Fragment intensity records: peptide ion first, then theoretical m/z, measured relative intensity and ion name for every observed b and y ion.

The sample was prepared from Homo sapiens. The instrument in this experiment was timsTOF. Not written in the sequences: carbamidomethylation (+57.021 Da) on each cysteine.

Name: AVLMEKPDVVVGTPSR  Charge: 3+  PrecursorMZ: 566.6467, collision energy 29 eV
> 284.197 23 b_3
> 359.204 51 y_3
> 415.237 33 b_4
> 460.251 41 y_4
> 517.273 77 y_5
> 544.280 29 b_5
> 577.830 27 y_11^2
> 616.341 59 y_6
> 642.351 43 y_12^2
> 670.368 28 b_13^2
> 672.375 13 b_6
> 707.872 33 y_13^2
> 715.410 30 y_7
> 764.414 100 y_14^2
> 814.478 12 y_8
> 884.455 29 b_8
> 929.505 23 y_9
> 983.523 30 b_9
> 1026.558 33 y_10
> 1082.591 21 b_10

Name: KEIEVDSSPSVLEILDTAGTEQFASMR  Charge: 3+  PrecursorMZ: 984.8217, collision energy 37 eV
> 306.152 14 y_5^2
> 306.159 12 y_2
> 371.229 12 b_3
> 393.191 34 y_3
> 464.229 10 y_4
> 485.227 19 y_8^2
> 500.271 10 b_4
> 586.296 26 b_11^2
> 599.340 19 b_5
> 611.297 19 y_5
> 642.838 29 b_12^2
> 707.359 28 b_13^2
> 713.835 25 y_13^2
> 714.367 17 b_6
> 739.356 15 y_6
> 763.901 62 b_14^2
> 801.399 29 b_7
> 820.443 21 b_15^2
> 868.398 20 y_7
> 877.957 19 b_16^2
> 888.431 37 b_8
> 928.480 37 b_17^2
> 940.975 21 y_17^2
> 963.999 23 b_18^2
> 969.446 23 y_8
> 984.491 36 y_18^2
> 985.484 51 b_9
> 992.510 21 b_19^2
> 1026.467 100 y_9
> 1033.017 34 y_19^2
> 1043.034 19 b_20^2
> 1072.516 32 b_10
> 1097.504 31 y_10
> 1107.555 15 b_21^2
> 1120.049 16 y_21^2
> 1171.584 16 b_11
> 1198.552 15 y_11
> 1245.118 20 b_23^2
> 1280.637 22 b_24^2
> 1284.668 15 b_12
> 1313.579 13 y_12
> 1413.711 20 b_13
> 1426.663 19 y_13

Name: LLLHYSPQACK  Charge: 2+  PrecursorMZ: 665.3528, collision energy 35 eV
> 307.143 73 y_2
> 378.181 59 y_3
> 477.318 58 b_4
> 506.239 26 y_4
> 603.292 78 y_5
> 640.382 55 b_5
> 690.324 60 y_6
> 727.414 100 b_6
> 824.466 74 b_7
> 853.387 71 y_7
> 952.525 18 b_8
> 990.446 72 y_8
> 1023.562 60 b_9
> 1103.530 39 y_9
> 1183.593 43 b_10